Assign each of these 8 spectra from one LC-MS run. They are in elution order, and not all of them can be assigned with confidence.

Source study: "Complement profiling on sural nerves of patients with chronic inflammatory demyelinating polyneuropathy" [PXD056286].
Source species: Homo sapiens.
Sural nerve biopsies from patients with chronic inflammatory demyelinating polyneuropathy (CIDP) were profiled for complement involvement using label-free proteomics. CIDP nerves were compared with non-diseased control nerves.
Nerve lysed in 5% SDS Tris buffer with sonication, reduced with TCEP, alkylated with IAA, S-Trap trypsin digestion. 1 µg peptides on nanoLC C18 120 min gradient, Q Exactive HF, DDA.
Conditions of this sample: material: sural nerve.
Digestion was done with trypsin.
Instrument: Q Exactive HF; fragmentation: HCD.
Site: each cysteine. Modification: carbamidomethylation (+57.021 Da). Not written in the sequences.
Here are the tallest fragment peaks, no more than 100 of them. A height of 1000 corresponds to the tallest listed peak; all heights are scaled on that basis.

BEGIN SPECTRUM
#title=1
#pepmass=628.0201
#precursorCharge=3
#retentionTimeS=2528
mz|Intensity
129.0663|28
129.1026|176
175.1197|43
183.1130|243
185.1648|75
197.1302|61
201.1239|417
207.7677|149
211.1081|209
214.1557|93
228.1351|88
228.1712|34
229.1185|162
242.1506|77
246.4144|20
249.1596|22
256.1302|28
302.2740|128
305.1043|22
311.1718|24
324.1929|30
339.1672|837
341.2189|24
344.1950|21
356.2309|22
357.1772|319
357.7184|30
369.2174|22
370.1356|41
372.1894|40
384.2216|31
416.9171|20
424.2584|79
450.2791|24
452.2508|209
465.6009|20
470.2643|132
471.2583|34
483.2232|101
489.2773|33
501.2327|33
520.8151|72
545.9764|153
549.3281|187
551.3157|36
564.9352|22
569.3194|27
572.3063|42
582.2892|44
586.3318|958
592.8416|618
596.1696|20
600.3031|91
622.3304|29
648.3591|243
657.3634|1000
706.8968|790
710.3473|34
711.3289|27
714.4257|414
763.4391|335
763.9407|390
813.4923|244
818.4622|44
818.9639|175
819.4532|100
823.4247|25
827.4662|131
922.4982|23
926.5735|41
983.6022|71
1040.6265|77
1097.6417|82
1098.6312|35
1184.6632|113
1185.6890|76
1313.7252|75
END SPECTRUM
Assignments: no ion series assigned
Leading candidate: none found

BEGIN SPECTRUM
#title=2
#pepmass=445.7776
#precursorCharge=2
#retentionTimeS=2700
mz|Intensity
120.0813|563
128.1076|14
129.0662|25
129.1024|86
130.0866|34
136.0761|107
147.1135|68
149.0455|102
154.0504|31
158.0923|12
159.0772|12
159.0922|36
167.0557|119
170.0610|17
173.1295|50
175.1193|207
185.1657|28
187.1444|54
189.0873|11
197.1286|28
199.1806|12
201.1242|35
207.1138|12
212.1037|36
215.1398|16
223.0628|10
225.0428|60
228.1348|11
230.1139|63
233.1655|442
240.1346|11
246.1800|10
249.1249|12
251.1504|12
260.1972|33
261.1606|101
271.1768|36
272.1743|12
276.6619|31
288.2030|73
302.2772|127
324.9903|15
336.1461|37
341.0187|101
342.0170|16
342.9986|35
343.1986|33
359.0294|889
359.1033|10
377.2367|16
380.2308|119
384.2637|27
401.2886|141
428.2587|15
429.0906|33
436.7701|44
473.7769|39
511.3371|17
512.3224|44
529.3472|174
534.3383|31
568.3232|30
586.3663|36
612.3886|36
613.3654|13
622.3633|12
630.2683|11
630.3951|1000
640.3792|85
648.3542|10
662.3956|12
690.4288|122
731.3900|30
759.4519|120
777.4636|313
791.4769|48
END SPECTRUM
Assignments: 175.12: y1 +R | 288.20: y2 +L | 401.29: y3 +I | 529.35: y4 +Q | 630.40: y5 +T | 777.46: y6 +F | 261.16: b2 +LF | 158.09: y1-NH3 | 271.18: y2-NH3 | 384.26: y3-NH3 | 511.34: y4-H2O | 512.32: y4-NH3 | 612.39: y5-H2O | 613.37: y5-NH3 | 759.45: y6-H2O | 380.23: y6-H2O++ | 233.17: a2 | 436.77: precursor-H2O++ | 212.10: int. TQ-H2O | 230.11: int. TQ | 249.12: int. FT | 343.20: int. TQI | 120.08: imm. F
Leading candidate: LFTQILR (near certain, 99%)

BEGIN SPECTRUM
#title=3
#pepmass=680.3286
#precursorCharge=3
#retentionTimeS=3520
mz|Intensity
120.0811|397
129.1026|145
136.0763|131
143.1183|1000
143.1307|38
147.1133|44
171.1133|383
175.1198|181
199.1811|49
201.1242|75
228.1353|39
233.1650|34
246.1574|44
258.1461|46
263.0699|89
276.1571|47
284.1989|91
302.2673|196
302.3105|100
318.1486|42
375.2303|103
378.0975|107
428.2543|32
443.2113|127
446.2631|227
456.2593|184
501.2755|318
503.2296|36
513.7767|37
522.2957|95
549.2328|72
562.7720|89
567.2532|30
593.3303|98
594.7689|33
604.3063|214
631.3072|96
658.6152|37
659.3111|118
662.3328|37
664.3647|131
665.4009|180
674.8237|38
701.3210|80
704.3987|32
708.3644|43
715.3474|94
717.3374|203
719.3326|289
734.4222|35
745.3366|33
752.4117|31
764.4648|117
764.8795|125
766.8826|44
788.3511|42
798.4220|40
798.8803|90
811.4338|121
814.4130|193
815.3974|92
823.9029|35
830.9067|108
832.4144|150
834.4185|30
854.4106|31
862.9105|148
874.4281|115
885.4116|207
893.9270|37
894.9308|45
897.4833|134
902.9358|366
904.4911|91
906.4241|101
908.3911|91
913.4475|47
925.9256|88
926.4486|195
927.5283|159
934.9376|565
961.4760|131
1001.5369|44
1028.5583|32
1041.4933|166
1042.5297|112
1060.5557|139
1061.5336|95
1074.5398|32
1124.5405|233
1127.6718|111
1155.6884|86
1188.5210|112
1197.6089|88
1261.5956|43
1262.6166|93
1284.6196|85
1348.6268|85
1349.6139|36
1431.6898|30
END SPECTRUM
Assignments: 175.12: y1 +R | 375.23: y3 +LS | 798.42: y6 +YM[Oxidation]I | 961.48: y7 +Y | 1124.54: y8 +Y | 562.77: y8++ | 1261.60: y9 +H | 631.31: y9++ | 1348.63: y10 +S | 674.82: y10++ | 798.88: y12++ +TF | 862.91: y14++ +GA | 906.42: y15++ +S | 934.94: y16++ +G | 171.11: b2 +AV | 228.14: b3 +G | 734.42: y6-CH4SO | 897.48: y7-CH4SO | 1197.61: y9-CH4SO | 766.88: y12-CH4SO++ | 830.91: y14-CH4SO++ | 854.41: y14-NH3++ | 874.43: y15-CH4SO++ | 902.94: y16-CH4SO++ | 925.93: y16-H2O++ | 143.12: a2 | 120.08: imm. F | 136.08: imm. Y
Leading candidate: AVGSGATFSHYYYM[Oxidation]ILSR (near certain, 99%)

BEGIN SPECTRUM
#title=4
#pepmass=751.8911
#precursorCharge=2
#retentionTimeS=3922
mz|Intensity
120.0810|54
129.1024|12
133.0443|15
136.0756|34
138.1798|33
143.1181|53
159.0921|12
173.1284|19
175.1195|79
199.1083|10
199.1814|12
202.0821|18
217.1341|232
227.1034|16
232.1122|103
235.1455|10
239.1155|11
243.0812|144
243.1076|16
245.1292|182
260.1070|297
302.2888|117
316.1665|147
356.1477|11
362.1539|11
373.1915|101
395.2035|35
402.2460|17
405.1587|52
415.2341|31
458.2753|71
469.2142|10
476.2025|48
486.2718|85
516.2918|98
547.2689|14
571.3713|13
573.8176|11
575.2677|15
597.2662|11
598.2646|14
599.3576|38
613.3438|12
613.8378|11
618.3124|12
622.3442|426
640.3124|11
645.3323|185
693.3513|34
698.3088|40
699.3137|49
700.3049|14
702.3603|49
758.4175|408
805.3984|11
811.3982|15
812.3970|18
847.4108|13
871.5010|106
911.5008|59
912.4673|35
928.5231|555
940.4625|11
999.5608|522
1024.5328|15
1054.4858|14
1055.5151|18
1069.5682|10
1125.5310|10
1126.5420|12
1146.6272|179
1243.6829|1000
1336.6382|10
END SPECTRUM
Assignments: 175.12: y1 +R | 402.25: y4 +GAV | 516.29: y5 +N | 645.33: y6 +E | 758.42: y7 +L | 871.50: y8 +I | 928.52: y9 +G | 999.56: y10 +A | 1146.63: y11 +F | 573.82: y11++ | 1243.68: y12 +P | 622.34: y12++ | 702.36: y13++ +C | 260.11: b2 +VC | 575.27: b5 +PFA | 911.50: y9-NH3 | 613.34: y12-H2O++ | 613.84: y12-NH3++ | 693.35: y13-H2O++ | 232.11: a2 | 547.27: a5 | 217.13: int. PF-CO | 243.11: int. NGA | 245.13: int. PF | 316.17: int. PFA | 405.16: int. CPF | 486.27: int. PFAGI | 599.36: int. PFAGIL | 120.08: imm. F | 133.04: imm. C(cam)
Leading candidate: VCPFAGILENGAVR (near certain, 99%)
Further peaks fit a co-eluting peptide: SNTSPEELGPLANQLTSDYGR, charge 3, m/z 750.36; its peaks: 202.08: b2 | 395.20: y3 | 597.27: y5 | 698.31: y6 | 811.40: y7

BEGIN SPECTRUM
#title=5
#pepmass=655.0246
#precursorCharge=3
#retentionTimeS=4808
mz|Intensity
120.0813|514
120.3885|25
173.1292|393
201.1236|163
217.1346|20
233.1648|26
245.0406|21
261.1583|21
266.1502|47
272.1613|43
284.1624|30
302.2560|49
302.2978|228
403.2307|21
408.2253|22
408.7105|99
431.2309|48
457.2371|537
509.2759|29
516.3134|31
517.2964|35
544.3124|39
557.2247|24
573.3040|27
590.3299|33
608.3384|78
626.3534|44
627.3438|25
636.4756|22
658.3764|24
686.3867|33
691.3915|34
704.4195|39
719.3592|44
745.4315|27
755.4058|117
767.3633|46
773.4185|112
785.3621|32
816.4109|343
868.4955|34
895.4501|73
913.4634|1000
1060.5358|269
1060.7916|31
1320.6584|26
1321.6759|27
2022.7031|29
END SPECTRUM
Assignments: 261.16: y2 +NK | 408.23: y3 +F | 608.34: y5 +SL | 816.41: b7 | 408.71: b7++ | 913.46: b8 +P | 457.24: b8++ | 590.33: y5-H2O | 895.45: b8-H2O | 201.12: int. IS | 120.08: imm. F
Leading candidate: ELVSCKVPSELISLFNK (likely, 75%); else something unlisted (long shot, 25%)

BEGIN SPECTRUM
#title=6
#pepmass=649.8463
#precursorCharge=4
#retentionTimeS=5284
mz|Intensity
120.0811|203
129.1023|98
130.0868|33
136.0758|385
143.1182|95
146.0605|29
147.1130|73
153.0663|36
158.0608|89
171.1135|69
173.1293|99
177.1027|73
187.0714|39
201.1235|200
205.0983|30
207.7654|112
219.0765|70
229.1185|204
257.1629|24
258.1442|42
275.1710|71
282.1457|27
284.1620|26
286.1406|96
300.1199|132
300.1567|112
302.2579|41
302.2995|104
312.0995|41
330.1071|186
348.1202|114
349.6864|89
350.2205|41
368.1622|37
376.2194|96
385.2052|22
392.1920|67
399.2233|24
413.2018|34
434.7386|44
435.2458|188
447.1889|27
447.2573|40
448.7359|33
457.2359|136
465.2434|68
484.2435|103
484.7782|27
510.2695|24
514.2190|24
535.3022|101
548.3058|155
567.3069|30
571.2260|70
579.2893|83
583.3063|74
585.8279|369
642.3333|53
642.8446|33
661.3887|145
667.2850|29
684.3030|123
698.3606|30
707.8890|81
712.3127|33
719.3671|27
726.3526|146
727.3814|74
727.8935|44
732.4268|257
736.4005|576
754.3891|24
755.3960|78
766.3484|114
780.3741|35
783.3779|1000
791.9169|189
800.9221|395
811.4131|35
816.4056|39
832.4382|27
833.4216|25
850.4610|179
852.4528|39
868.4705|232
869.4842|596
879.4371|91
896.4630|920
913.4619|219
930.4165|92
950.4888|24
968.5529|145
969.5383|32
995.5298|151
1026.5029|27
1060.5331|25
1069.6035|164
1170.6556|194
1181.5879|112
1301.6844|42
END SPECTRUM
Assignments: no ion series assigned
Leading candidate: unassigned
Some peaks fit a peptide that may have been co-isolated: VIHDNFGIVEGLMTTVHAITATQK, charge 4, m/z 649.60; its peaks: 147.11: y1 | 275.17: y2 | 350.22: b3 | 376.22: y3 | 447.26: y4 | 465.24: b4 | 548.31: y5 | 579.29: b5 | 661.39: y6 | 726.35: b6 | 732.43: y7 | 783.38: b7 | 869.48: y8 | 896.46: b8 | 968.55: y9 | 995.53: b9 | 1069.60: y10 | 1170.66: y11 | 1181.59: b11 | 1301.68: y12

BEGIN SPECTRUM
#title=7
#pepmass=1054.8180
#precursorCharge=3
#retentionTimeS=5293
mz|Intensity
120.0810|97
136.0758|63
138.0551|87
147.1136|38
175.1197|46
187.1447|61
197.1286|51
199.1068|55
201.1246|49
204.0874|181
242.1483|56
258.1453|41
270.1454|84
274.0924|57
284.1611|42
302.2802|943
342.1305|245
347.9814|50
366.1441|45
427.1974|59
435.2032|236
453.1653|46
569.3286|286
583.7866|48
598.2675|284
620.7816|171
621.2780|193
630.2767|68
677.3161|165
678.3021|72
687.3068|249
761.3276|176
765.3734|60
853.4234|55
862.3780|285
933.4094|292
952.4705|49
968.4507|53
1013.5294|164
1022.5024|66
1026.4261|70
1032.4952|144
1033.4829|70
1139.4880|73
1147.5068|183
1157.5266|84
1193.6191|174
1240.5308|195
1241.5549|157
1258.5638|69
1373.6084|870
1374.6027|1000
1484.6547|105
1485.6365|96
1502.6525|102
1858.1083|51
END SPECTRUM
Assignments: no ion series assigned
Leading candidate: unidentified

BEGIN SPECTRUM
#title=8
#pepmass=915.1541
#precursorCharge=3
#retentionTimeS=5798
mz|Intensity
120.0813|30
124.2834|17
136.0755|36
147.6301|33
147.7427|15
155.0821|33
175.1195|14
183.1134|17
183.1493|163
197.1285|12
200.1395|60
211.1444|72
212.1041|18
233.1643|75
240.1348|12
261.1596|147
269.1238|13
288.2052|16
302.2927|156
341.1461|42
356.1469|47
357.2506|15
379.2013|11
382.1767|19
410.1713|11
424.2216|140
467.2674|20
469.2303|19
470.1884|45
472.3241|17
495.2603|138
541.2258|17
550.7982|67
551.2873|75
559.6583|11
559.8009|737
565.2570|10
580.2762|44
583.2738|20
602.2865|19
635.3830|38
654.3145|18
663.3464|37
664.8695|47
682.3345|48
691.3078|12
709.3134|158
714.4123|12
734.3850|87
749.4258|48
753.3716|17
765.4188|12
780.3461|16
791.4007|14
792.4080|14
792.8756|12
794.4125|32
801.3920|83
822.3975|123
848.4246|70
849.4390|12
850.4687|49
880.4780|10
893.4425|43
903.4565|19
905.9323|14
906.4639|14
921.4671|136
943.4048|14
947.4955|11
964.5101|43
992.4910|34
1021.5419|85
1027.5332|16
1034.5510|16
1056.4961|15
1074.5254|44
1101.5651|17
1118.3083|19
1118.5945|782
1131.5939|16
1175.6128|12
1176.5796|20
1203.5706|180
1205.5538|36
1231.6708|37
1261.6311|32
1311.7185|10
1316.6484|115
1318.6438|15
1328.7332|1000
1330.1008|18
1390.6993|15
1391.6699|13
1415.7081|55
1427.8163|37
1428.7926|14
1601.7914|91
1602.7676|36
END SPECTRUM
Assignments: 175.12: y1 +R | 288.21: y2 +L | 472.32: y4 +AI | 635.38: y5 +Y | 749.43: y6 +N | 850.47: y7 +T | 964.51: y8 +N | 1021.54: y9 +G | 1118.59: y10 +P | 559.80: y10++ | 1231.67: y11 +I | 1328.73: y12 +P | 664.87: y12++ | 1427.82: y13 +V | 714.41: y13++ | 261.16: b2 +LF | 424.22: b3 +Y | 495.26: b4 +A | 663.35: b6 +PA | 734.39: b7 +A | 791.40: b8 +G | 848.42: b9 +G | 1074.53: b11 +PE | 1203.57: b12 +E | 1316.65: b13 +L | 1415.71: b14 +V | 947.50: y8-NH3 | 1101.57: y10-NH3 | 550.80: y10-H2O++ | 551.29: y10-NH3++ | 1311.72: y12-NH3 | 1056.50: b11-H2O | 233.16: a2 | 467.27: a4 | 155.08: int. GP | 183.15: int. PI-CO | 197.13: int. VP | 211.14: int. PI | 212.10: int. GGP | 240.13: int. APA | 269.12: int. PGN | 341.15: int. GGPE | 356.15: int. PEE | 382.18: int. FYA | 469.23: int. PEEL | 120.08: imm. F | 136.08: imm. Y
Leading candidate: LFYAPAAGGPEELVPIPGNTNYAILR (near certain, 99%)